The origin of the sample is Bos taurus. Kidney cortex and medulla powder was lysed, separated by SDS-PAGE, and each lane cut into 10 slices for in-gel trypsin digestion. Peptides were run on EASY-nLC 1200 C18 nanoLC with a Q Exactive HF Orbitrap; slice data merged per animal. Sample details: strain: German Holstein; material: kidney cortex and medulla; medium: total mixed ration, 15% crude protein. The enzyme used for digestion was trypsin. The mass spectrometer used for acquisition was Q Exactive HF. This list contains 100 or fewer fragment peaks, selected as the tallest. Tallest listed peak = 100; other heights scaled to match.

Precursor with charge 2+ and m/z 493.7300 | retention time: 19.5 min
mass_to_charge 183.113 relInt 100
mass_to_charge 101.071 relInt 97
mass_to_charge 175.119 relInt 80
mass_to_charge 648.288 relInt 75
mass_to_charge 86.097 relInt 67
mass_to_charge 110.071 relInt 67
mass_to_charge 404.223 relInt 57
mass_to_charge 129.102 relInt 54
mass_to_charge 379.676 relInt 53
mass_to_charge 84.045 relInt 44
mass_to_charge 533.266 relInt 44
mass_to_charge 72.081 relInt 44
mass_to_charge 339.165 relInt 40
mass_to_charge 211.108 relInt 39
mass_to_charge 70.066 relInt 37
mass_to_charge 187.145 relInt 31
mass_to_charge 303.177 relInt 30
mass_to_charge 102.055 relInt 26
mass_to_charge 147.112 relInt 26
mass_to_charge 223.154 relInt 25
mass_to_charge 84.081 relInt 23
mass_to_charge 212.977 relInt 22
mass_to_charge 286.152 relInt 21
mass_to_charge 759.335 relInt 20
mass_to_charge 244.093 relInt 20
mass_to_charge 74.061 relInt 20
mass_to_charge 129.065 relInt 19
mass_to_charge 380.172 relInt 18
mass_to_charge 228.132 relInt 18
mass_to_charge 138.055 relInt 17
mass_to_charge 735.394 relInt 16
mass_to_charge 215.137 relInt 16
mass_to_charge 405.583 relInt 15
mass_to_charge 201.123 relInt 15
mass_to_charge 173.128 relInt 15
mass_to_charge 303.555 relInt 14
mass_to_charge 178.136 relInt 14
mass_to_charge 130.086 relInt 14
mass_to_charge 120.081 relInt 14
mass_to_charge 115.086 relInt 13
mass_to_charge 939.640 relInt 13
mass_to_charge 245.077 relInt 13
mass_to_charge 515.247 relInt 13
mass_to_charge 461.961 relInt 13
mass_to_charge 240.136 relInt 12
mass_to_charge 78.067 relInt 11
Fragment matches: 175.119 y1 +R, 303.177 y2 +Q, 404.223 y3 +T, 533.266 y4 +E, 648.288 y5 +D, 211.108 b2 +[Gln->pyro-Glu]-QV, 339.165 b3 +Q, 286.152 y2-NH3, 759.335 y6-NH3, 379.676 y6-H2O++, 380.172 y6-NH3++, 84.045 a1, 183.113 a2, 228.132 internal-VQ, 244.093 internal-QD, 245.077 internal-DE, 72.081 imm V, 74.061 imm T, 101.071 imm Q, 102.055 imm E
First choice: [Gln->pyro-Glu]-QVQDETQR, 0.99
Modified residues: cyclisation to pyroglutamate on the N-terminus | Mass error: -1.1 ppm | Bond coverage: 6 of 7 | Protein: Plectin (PLEC, A0A3Q1MRS3) | Taxon: Bos taurus | Order not shown by the fragments: Q1-V2